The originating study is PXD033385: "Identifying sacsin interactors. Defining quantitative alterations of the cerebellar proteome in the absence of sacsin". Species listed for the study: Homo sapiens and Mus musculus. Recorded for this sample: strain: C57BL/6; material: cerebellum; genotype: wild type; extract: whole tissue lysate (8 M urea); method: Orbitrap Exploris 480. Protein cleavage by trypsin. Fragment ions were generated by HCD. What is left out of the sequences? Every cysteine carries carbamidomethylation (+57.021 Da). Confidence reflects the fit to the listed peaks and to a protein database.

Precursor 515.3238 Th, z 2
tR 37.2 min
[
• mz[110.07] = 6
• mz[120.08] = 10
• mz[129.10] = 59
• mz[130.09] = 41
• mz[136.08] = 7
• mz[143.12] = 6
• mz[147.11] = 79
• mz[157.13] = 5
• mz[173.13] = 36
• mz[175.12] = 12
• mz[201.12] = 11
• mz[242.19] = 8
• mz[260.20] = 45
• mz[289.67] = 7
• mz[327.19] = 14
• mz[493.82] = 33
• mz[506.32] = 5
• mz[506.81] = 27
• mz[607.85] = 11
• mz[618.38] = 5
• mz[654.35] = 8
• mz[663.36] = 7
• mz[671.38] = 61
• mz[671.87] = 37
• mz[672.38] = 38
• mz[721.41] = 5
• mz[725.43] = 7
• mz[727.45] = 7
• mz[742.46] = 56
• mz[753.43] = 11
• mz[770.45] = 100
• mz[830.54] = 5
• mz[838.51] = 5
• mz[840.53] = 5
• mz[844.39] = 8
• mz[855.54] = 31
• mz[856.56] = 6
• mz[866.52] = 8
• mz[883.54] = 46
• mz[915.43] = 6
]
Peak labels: 147.11: y1 +K | 260.20: y2 +L | 618.38: y6 | 830.54: y8 +LV | 671.38: b6 | 770.45: b7 +V | 883.54: b8 +L | 129.10: y1-H2O | 130.09: y1-NH3 | 242.19: y2-H2O | 654.35: b6-NH3 | 327.19: b6-H2O(2+) | 753.43: b7-NH3 | 742.46: a7 | 855.54: a8 | 506.32: precursor-H2O(2+) | 506.81: precursor-NH3(2+) | 173.13: internal-VT-CO | 201.12: internal-VT
Hits:
1. [Carbamyl]-RLVTTGVLK	high, 85%
Modified residues: carbamylation on the N-terminus; Chemical formula: C45H84N14O13; Precursor mass error: -1.1 ppm; Bonds covered: 5 of 8